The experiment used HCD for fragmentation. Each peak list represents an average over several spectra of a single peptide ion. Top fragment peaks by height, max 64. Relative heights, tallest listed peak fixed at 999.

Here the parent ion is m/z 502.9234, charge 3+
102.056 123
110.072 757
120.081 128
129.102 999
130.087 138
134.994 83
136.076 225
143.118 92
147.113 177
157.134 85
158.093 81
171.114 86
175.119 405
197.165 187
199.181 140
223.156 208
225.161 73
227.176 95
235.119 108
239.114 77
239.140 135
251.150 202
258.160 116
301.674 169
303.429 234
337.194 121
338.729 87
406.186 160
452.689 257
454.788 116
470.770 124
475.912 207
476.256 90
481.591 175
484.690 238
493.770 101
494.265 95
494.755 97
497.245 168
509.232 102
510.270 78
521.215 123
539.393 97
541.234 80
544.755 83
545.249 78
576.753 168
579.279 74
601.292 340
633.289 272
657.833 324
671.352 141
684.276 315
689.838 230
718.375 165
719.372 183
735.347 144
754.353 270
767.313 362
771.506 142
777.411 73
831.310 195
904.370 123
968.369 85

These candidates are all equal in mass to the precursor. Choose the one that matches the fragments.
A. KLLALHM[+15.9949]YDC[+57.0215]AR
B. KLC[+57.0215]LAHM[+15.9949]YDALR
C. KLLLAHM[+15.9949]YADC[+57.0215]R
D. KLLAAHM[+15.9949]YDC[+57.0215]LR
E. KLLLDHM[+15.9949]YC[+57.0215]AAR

KLLALHM[+15.9949]YDC[+57.0215]AR, listed as A.

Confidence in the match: 0.99
Fragment ions:
110.072 → immonium H
175.119 → y1
767.313 → y6-CH4SO
601.292 → y10-CH4SO++
657.833 → y11-CH4SO++
684.276 → y5
633.289 → y10++
452.689 → y7-CH4SO++
484.690 → y7++
689.838 → y11++
136.076 → immonium Y
831.310 → y6
481.591 → precursor-CH4SO+++
576.753 → y9++
497.245 → precursor-NH3+++
406.186 → y3
521.215 → y4
904.370 → y7-CH4SO
509.232 → y8-CH4SO++
493.770 → b8++
539.393 → b5
494.265 → b8++ isotope
338.729 → b6++
968.369 → y7
544.755 → y9-CH4SO++
158.093 → y1-NH3
541.234 → y8++
545.249 → y9-CH4SO++ isotope
225.161 → b2-NH3